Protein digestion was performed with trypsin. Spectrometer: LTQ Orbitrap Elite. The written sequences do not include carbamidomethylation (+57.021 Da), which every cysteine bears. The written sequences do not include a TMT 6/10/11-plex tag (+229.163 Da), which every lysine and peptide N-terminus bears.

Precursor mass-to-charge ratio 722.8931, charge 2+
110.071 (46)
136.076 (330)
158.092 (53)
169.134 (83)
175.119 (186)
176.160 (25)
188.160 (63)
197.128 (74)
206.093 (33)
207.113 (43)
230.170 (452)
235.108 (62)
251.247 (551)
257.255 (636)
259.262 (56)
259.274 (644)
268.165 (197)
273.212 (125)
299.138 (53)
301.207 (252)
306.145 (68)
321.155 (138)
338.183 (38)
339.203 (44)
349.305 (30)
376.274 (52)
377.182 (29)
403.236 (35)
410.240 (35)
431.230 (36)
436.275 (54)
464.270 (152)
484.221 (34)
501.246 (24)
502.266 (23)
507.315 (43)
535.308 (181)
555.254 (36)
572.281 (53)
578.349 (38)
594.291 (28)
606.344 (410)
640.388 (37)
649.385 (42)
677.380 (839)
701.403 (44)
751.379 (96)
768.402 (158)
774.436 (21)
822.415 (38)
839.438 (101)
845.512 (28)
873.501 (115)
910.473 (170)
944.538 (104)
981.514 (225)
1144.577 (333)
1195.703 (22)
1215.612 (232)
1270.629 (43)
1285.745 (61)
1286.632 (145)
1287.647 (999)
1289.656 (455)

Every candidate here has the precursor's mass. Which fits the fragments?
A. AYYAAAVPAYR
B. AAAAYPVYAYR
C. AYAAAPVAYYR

Choice C (AYAAAPVAYYR).

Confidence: 0.99
Fragment matches:
175.119 y1
338.183 y2
501.246 y3
572.281 y4
768.402 y6
839.438 y7
910.473 y8
981.514 y9
1144.577 y10
301.207 b1
464.270 b2
535.308 b3
606.344 b4
677.380 b5
774.436 b6
873.501 b7
944.538 b8
158.092 y1-NH3
321.155 y2-NH3
484.221 y3-NH3
555.254 y4-NH3
751.379 y6-NH3
822.415 y7-NH3
273.212 a1
436.275 a2
507.315 a3
578.349 a4
649.385 a5
845.512 a7
169.134 internal PV-CO
197.128 internal PV
207.113 internal YA-CO
235.108 internal YA
268.165 internal APV
306.145 internal YAA
339.203 internal AAPV
377.182 internal YAAA
431.230 internal PVAY
594.291 internal PVAYY
136.076 immonium Y
230.170 cleaved tag